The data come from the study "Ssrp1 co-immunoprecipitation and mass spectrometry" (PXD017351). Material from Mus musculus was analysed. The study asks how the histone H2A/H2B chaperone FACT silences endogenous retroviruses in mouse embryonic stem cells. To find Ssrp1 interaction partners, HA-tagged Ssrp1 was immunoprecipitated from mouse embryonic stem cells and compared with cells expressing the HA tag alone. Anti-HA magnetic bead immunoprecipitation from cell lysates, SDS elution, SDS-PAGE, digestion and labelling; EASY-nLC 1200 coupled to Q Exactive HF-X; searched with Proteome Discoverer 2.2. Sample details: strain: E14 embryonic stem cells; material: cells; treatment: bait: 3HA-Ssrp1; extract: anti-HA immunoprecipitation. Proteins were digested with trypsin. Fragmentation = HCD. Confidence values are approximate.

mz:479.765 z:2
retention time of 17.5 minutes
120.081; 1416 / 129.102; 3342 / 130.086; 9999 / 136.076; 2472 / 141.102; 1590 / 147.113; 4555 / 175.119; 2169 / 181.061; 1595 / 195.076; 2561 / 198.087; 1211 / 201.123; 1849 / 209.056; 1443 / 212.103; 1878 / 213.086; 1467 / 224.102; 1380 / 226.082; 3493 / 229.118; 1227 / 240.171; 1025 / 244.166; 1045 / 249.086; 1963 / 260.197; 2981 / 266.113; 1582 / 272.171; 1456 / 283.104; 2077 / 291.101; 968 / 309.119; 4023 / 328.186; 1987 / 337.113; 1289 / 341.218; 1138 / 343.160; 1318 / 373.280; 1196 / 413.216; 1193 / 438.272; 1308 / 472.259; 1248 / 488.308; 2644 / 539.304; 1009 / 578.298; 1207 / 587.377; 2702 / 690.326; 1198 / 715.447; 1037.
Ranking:
- ENGAVDIIK (confidence 0.99)
PTMs: none
Calculated monoisotopic mass: 957.5131 Da
Intensity explained: 45%
Cleavages seen: 5 of 8
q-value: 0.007
Protein match: LINE-1 type transposase domain-containing protein 1 (L1td1, Q587J6)
Position in protein: 633-641
Species: Mus musculus
Order taken from the database: E1-A4
Assignments:
130.086 y1-NH3
147.113 y1
226.082 b2-H2O
129.102 y1-H2O
260.197 y2
587.377 y5
488.308 y4
283.104 b3-H2O
328.186 int VDI
343.160 int GAVD
373.280 y3